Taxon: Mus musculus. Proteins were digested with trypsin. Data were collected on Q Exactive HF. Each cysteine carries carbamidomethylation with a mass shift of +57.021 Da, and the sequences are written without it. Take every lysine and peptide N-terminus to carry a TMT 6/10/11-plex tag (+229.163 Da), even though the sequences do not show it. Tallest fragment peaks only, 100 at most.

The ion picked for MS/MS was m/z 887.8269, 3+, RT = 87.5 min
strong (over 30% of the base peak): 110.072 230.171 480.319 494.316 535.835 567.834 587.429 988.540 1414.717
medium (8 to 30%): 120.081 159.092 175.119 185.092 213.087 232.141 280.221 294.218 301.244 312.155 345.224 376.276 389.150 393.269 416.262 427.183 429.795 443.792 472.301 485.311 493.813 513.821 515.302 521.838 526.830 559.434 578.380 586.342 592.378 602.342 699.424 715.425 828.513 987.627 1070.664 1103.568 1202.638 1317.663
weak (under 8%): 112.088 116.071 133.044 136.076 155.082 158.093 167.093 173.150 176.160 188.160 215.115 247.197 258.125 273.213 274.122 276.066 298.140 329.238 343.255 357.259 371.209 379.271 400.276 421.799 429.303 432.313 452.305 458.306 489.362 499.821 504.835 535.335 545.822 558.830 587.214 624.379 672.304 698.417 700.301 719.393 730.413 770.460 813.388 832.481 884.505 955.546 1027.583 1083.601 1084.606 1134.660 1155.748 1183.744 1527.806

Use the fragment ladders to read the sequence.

Precursor m/z 887.8269, charge 3+, neutral mass 2660.459 Da.

y-ion ladder, read starting at the C-terminus, from H2O plus a proton (19.018):
y1 175.119: +156.101 = R
y2 232.141: +57.022 = G
y3 345.224: +113.083 = L/I
y4 416.262: +71.038 = A
y5 602.342: +186.080 = W
y6 715.425: +113.083 = L/I
y7 828.513: +113.088 = L/I
y8 988.540: +160.027 = C(+57.02)
y9 1103.568: +115.028 = D
y10 1202.638: +99.070 = V
y11 1317.663: +115.025 = D
y12 1414.717: +97.054 = P
y13 1527.806: +113.089 = L/I
Difference between MH+ and the last y ion: 1133.66 = an open gap

b ions in order from the N-terminus, measured from a proton (1.007):
b1 587.429: +586.422 = K(+229.16) with the terminal +229.16
b ion 987.627: +400.198 = an open gap
b ion 1134.660: +147.033 = M(+15.99)

The steps fix K<gap 400.198>M[Oxidation]LPDVDCLLWALGR, where a mass stands for residues that they leave open. Mass does not tell L from I, so L stands for either.

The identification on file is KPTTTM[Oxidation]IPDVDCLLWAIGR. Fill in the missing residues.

PTTT weighs 400.196, for the gap of 400.198.
Peptide mass: 2660.444 Da (calculated).

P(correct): 0.99
Peak labels: 494.32 b5++ | 230.17 whole tag | 587.43 b1+ | 1414.72 y12+ | 988.54 y8+ | 567.83 b6++ | 232.14 y2+ | 213.09 internal-PD | 1202.64 y10+ | 602.34 y5+ | 443.79 b4++ | 1070.66 b6-CH4SO+ | 1103.57 y9+ | 427.18 internal-PDVD | 416.26 y4+ | 175.12 y1+ | 715.43 y6+ | 485.31 b5-H2O++ | 987.63 b5+ | 559.43 a1+ | 1317.66 y11+ | 185.09 internal-PD-CO | 828.51 y7+ | 294.22 b1++ | 345.22 y3+ | 159.09 Imm-W | 312.16 internal-PDV | 389.15 internal-DCL | 393.27 b3++ | 158.09 y1-NH3+ | 558.83 b6-H2O++ | 624.38 b7++ | 730.41 b9++ | 700.30 internal-PDVDCL | 1183.74 b7-CH4SO+ | 587.21 internal-PDVDC | 1134.66 b6+ | 274.12 internal-CL | 371.21 internal-LWA | 258.13 internal-WA | 276.07 internal-DC | 1527.81 y13+ | 215.12 y2-NH3+ | 133.04 Imm-C(cam) | 112.09 Imm-R-NH3